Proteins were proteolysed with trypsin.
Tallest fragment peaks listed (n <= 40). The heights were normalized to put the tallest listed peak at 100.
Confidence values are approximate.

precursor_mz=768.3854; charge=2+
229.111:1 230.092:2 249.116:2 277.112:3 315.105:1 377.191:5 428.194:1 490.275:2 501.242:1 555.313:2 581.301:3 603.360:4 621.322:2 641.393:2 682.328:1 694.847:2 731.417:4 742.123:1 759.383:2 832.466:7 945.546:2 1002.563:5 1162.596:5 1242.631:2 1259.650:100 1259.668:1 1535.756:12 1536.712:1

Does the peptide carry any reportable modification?
Yes. On the peptide: carbamidomethylation on C4.

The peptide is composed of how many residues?
Its length is 13 residues.

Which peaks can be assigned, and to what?
377.191 → y3
490.275 → y4
603.360 → y5
731.417 → y6
832.466 → y7
945.546 → y8
1002.563 → y9
1162.596 → y10
1259.650 → y11
694.847 → y12(2+)
277.112 → b2
1242.631 → y11-NH3
621.322 → y11-H2O(2+)
759.383 → p-H2O(2+)
1535.756 → p
428.194 → int PC(+57.02)GL

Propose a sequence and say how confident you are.
FEPC(+57.02)GLTQLIAMR
Conf.: near certain, 99%

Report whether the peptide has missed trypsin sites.
Zero missed sites.